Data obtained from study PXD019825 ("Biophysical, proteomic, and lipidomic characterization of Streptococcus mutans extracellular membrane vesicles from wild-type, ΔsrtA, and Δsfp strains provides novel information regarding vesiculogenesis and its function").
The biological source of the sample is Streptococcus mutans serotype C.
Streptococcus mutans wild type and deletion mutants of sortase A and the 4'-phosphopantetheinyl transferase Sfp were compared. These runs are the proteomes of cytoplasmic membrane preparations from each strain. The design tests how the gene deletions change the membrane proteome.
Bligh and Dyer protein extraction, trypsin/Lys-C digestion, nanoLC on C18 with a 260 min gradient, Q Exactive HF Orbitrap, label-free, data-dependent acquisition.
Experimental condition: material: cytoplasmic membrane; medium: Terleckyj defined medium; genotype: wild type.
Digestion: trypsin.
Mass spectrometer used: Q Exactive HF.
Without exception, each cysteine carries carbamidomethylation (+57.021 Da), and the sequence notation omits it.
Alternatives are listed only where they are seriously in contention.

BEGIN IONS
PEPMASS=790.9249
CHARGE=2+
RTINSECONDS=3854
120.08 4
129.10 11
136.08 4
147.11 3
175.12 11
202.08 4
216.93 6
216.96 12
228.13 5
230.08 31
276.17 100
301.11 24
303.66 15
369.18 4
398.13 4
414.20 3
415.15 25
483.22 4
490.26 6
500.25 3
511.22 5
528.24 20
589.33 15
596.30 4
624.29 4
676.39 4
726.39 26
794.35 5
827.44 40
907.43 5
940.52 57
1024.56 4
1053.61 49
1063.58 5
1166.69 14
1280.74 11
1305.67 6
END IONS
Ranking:
1) NDANLLLTHVVDTR: 0.99
PTMs: none
Molecular formula: C67H113N21O23
Theoretical neutral mass: 1579.8318 Da
Organism: Streptococcus mutans
Precursor neutral mass: 1579.835 Da
Annotated peaks: 175.12: y1, 202.08: a2, 228.13: NL internal, 230.08: b2, 276.17: y2, 301.11: b3, 398.13: b4-NH3, 414.20: DANL internal, 415.15: b4, 490.26: y4, 500.25: a5, 511.22: b5-NH3, 528.24: b5, 589.33: y5, 624.29: b6-NH3, 676.39: y12++, 726.39: y6, 827.44: y7, 940.52: y8, 1053.61: y9, 1166.69: y10, 1280.74: y11, 1305.67: b12